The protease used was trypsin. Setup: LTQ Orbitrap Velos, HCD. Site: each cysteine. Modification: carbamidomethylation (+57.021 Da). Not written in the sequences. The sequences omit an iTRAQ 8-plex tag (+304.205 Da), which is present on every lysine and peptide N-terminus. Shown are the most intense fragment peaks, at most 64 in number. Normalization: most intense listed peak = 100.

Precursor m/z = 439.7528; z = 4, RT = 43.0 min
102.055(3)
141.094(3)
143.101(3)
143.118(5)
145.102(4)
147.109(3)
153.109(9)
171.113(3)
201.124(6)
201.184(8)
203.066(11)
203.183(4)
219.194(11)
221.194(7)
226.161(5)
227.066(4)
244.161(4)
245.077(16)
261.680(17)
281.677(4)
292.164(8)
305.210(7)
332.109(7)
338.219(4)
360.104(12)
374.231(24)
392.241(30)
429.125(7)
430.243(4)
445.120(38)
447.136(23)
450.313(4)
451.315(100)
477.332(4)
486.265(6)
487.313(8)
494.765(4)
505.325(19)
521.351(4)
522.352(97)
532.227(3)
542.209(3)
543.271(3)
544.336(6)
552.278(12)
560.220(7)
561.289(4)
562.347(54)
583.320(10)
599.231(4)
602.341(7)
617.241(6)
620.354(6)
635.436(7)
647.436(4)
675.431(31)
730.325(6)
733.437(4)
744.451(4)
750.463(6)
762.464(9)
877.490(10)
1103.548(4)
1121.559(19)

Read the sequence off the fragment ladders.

For the precursor at m/z 439.7528 in charge state 4+, the neutral mass is 1754.982 Da.

y series, C-terminal residue first, counted from water plus a proton (19.018):
y1 451.315: +432.297 = K(+304.21)
y2 522.352: +71.037 = A
y3 635.436: +113.084 = L/I
y4 750.463: +115.027 = D
Last y ion to MH+: 1005.53 = a gap (residues unknown)

The b ions, taken from the N-terminus, build up from a proton (1.007):
b1 392.241: +391.234 = S with the terminal +304.21
b2 505.325: +113.084 = L/I
b3 562.347: +57.022 = G
b4 675.431: +113.084 = L/I
b5 762.464: +87.033 = S
b6 877.490: +115.026 = D
b8 1121.559: +244.069 = tentatively D + E, or M(+15.99) + P, order unknown
Step from the final b ion to the whole peptide (MH+ - H2O): 616.42 = a gap (residues unknown)

b 877.490 plus y 750.463 differs from the neutral mass plus two protons by 129.04 = E

Answer: the peptide is SLGLSDEDIAK, with calculated mass 1754.988 Da. The steps do not tell L from I, so the letters chosen there are not shown by the ladders.

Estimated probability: 0.99
Ions assigned: [(102.055, "imm E"), (143.118, "int. LG-CO"), (171.113, "int. LG"), (201.124, "int. LS"), (203.066, "int. SD"), (226.161, "y1²⁺"), (227.066, "int. DE-H2O"), (245.077, "int. DE"), (261.680, "y2²⁺"), (305.210, "intact tag"), (332.109, "int. SDE"), (360.104, "int. DED"), (392.241, "b1"), (447.136, "int. SDED"), (451.315, "y1"), (477.332, "a2"), (487.313, "b2-H2O"), (505.325, "b2"), (522.352, "y2"), (544.336, "b3-H2O"), (562.347, "b3"), (635.436, "y3"), (647.436, "a4"), (675.431, "b4"), (733.437, "y4-NH3"), (744.451, "b5-H2O"), (750.463, "y4"), (762.464, "b5"), (877.490, "b6"), (1103.548, "b8-H2O"), (1121.559, "b8")]